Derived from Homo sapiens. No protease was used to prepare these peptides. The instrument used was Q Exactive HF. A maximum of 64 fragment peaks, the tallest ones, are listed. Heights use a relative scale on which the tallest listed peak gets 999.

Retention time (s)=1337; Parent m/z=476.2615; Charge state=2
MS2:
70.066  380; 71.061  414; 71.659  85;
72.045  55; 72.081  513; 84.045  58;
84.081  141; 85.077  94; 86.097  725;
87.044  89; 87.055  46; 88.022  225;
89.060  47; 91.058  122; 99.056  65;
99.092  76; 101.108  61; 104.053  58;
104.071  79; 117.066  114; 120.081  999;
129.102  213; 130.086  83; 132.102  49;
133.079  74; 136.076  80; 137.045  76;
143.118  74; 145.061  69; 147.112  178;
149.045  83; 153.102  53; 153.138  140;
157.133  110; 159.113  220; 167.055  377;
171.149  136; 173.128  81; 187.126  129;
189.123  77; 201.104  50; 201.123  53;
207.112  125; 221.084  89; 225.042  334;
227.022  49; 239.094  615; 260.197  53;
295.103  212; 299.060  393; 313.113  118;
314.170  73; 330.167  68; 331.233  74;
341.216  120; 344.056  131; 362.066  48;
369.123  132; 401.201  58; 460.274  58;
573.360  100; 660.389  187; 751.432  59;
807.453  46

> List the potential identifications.
GSFSLEALK
Reliability: almost certain

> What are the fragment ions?
147.112 y1 | 260.197 y2 | 331.233 y3 | 460.274 y4 | 573.360 y5 | 660.389 y6 | 807.453 y7 | 145.061 b2 | 129.102 y1-H2O | 130.086 y1-NH3 | 117.066 a2 | 314.170 internal LEA | 330.167 internal SLE | 401.201 internal SLEA | 84.045 imm. E-H2O | 84.081 imm. K-NH3 | 86.097 imm. L/I | 101.108 imm. K | 120.081 imm. F

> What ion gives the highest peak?
The signal at m/z 120.081 corresponds to imm. F, namely the immonium ion of phenylalanine.

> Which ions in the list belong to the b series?
b2.